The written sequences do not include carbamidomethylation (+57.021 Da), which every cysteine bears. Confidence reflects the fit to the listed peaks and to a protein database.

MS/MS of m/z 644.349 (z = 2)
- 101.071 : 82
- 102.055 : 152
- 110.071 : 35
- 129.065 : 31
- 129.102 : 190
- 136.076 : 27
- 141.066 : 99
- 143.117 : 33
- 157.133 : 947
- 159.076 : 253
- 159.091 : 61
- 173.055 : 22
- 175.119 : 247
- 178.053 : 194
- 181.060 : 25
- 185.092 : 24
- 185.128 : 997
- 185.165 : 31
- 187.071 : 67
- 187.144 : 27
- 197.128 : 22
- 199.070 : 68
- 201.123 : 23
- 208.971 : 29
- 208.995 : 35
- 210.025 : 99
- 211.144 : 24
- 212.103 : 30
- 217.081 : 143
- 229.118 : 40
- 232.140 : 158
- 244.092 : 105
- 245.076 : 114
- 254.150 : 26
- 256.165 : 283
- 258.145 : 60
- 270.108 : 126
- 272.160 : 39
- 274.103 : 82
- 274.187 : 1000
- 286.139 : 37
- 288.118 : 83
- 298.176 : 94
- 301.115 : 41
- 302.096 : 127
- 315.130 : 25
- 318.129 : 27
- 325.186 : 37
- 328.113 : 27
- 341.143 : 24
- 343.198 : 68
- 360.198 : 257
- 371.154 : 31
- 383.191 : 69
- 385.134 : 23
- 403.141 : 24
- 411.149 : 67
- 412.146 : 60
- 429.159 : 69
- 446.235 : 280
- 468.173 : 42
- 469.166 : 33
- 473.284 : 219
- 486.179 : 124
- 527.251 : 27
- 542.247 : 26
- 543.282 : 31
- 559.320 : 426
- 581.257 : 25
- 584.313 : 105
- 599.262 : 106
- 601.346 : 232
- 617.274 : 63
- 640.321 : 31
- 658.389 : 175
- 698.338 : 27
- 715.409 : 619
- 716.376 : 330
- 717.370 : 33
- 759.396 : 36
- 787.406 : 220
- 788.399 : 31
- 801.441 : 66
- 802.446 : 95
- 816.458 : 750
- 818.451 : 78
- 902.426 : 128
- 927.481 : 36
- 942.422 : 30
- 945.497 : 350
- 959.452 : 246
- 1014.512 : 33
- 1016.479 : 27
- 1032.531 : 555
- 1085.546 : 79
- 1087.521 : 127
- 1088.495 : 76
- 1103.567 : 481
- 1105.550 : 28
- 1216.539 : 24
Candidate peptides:
1. ALASETGVIGDVR (confidence 99%)
Chemical formula: C54H94N16O20
Calculated mass: 1286.6830 Da
Explained intensity: 62%
Backbone bonds with an ion: 10 of 12
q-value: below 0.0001
Protein: (S)-3-amino-2-methylpropionate transaminase (RAM_06070, A0A9R0NSD1)
Protein positions: 362-374
Neutral mass: 1286.683 Da
Residues the ladder does not order: A1-L2, G10-D11
Identified fragments: y1 (175.119), y2 (274.187), y4 (446.235), y5 (559.320), y6 (658.389), y7 (715.409), y8 (816.458), y9 (945.497), y10 (1032.531), y11 (1103.567), b2 (185.128), b3 (256.165), b4 (343.198), b11 (1014.512), y9-H2O (927.481), y11-H2O^2 (543.282), b4-H2O (325.186), a2 (157.133), internal-AS-H2O (141.066), internal-AS (159.076), internal-GD (173.055), internal-SE-H2O (199.070), internal-SE (217.081), internal-LAS-H2O (254.150), internal-TGV (258.145), internal-ASE-H2O (270.108), internal-LAS (272.160), internal-IGD (286.139), internal-ASE (288.118), internal-SET (318.129), immonium E (102.055)

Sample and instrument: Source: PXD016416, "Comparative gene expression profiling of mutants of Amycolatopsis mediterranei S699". The sample is from Amycolatopsis mediterranei S699. Sample details: material: cells. Enzymatic digestion was performed using trypsin. Instrument | Q Exactive.